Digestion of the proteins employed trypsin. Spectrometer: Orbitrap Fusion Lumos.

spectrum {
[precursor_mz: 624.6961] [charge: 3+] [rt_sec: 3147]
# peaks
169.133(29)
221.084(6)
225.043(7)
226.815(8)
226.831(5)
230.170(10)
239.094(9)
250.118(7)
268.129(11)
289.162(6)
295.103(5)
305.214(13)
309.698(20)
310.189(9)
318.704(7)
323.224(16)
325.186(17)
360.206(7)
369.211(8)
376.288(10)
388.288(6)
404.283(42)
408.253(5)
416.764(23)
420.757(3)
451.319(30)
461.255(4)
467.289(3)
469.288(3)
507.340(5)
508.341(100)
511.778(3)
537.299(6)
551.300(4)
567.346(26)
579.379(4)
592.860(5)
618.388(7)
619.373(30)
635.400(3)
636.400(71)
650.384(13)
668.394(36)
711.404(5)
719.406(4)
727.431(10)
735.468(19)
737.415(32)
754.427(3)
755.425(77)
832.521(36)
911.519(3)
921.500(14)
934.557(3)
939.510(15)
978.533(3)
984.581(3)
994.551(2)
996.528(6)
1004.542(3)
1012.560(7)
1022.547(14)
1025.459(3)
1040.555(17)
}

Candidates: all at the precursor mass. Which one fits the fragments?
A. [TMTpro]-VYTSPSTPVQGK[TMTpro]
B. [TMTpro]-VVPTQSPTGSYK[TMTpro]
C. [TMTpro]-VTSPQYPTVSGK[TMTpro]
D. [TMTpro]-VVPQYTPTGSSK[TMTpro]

A = [TMTpro]-VYTSPSTPVQGK[TMTpro]. b and y ions that find a matching peak: 14 for A, 2 for B, 3 for C and 2 for D.

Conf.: high
Ions assigned: intact tag = 305.214, y3-NH3 2+ = 310.189, y3 2+ = 318.704, int(PVQ) = 325.186, a1 = 376.288, b1 = 404.283, y5-NH3 2+ = 408.253, y5 2+ = 416.764, y1 = 451.319, y6 2+ = 467.289, y2 = 508.341, b2 = 567.346, y3-H2O = 618.388, y3-NH3 = 619.373, y3 = 636.400, b3-H2O = 650.384, b3 = 668.394, a4 = 727.431, y4 = 735.468, b4-H2O = 737.415, b4 = 755.425, y5 = 832.521, a6 = 911.519, b6-H2O = 921.500, b6 = 939.510, a7 = 1012.560, b7-H2O = 1022.547, b7 = 1040.555